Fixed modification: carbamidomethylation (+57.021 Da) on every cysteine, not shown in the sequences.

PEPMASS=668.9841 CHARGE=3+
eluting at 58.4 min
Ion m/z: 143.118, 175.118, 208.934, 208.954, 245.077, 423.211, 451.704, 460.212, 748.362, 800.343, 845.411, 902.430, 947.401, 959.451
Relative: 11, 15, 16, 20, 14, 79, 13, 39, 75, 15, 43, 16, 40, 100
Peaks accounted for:
175.118,y1
748.362,y6
845.411,y7
423.211,y7++
902.430,y8
959.451,y9
800.343,b6
947.401,b7
What it could be:
- YAQHWNFVGGPPEEFAR: 90%
Modified residues: none
Share of listed intensity explained: 77%
Protein match: Luciferase-like monooxygenase (RAM_16130, A0A9R0U8F8)
Position in protein: 191-207
Order not shown by the fragments: Y1-N6, P12-A16

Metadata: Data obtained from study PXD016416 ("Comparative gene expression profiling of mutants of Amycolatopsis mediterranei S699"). The sample originates from Amycolatopsis mediterranei S699. Sample details: material: cells. enzyme=trypsin. Instrument for these spectra: Q Exactive.